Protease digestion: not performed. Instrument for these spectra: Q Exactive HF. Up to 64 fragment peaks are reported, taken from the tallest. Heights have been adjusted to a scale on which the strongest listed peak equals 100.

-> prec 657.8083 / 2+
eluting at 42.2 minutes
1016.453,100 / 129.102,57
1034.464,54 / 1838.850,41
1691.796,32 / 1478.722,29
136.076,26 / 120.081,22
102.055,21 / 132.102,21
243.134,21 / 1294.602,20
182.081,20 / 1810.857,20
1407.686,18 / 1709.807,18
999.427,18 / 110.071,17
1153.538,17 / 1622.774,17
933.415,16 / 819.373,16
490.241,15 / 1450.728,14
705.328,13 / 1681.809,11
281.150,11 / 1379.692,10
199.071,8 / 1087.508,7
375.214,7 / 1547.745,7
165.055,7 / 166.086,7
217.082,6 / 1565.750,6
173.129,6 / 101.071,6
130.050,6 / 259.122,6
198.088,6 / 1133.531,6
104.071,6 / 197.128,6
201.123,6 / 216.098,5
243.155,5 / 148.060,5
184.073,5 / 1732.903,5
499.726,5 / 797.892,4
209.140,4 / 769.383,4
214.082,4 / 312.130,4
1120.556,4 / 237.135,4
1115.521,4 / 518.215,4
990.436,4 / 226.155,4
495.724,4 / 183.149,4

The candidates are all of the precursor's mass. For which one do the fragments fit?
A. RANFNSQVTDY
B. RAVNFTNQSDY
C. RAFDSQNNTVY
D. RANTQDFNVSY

C - RAFDSQNNTVY. Match counts for b and y ions: 2 for A, 2 for B, 9 for C and 2 for D.

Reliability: 99%
Peak annotations:
- 101.071: imm. Q
- 120.081: imm. F
- 136.076: imm. Y
- 182.081: y1
- 281.150: y2
- 375.214: b3
- 490.241: b4
- 705.328: b6
- 819.373: b7
- 933.415: b8
- 1016.453: b9-H2O
- 1034.464: b9
- 1115.521: b10-H2O
- 1133.531: b10